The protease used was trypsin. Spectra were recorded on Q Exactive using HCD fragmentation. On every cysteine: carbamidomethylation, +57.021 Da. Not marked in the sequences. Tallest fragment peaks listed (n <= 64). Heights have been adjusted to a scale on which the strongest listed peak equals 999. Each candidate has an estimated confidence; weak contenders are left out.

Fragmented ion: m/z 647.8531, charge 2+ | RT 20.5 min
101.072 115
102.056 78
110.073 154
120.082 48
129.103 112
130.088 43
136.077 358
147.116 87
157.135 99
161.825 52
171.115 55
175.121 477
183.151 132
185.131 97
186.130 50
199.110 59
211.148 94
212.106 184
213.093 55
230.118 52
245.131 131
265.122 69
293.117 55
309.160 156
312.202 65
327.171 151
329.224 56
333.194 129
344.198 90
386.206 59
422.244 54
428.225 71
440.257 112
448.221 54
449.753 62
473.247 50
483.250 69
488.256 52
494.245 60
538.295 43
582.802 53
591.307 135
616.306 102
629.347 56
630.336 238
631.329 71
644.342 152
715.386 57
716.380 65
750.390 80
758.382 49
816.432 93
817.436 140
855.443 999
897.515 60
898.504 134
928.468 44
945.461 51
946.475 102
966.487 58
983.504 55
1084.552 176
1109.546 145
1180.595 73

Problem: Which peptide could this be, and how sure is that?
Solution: LPTQPNPVDASR
Conf.: near certain

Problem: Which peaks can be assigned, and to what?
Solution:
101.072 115 immonium Q
102.056 78 unknown
110.073 154 unknown
120.082 48 unknown
129.103 112 unknown
130.088 43 unknown
136.077 358 unknown
147.116 87 unknown
157.135 99 unknown
161.825 52 unknown
171.115 55 unknown
175.121 477 y(1)
183.151 132 a(2)
185.131 97 unknown
186.130 50 unknown
199.110 59 unknown
211.148 94 b(2)
212.106 184 unknown
213.093 55 unknown
230.118 52 unknown
245.131 131 y(2)-NH3
265.122 69 unknown
293.117 55 unknown
309.160 156 int. PNP
312.202 65 unknown
327.171 151 int. PTQ
329.224 56 unknown
333.194 129 y(3)
344.198 90 unknown
386.206 59 unknown
422.244 54 b(4)-H2O
428.225 71 y(8)++
440.257 112 b(4)
448.221 54 y(4)
449.753 62 unknown
473.247 50 unknown
483.250 69 y(9)-H2O++
488.256 52 unknown
494.245 60 unknown
538.295 43 unknown
582.802 53 unknown
591.307 135 y(11)++
616.306 102 unknown
629.347 56 unknown
630.336 238 unknown
631.329 71 unknown
644.342 152 y(6)
715.386 57 unknown
716.380 65 unknown
750.390 80 unknown
758.382 49 y(7)
816.432 93 unknown
817.436 140 unknown
855.443 999 y(8)
897.515 60 unknown
898.504 134 unknown
928.468 44 unknown
945.461 51 unknown
946.475 102 unknown
966.487 58 unknown
983.504 55 y(9)
1084.552 176 y(10)
1109.546 145 unknown
1180.595 73 unknown

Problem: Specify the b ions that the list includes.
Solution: b2 and b4.

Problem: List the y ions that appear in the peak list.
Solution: y1, y3, y4, y6, y7, y8, y9, y10 and y11.

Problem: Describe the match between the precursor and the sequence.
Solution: With a calculated m/z of 647.8411, the error comes to +18.5 ppm.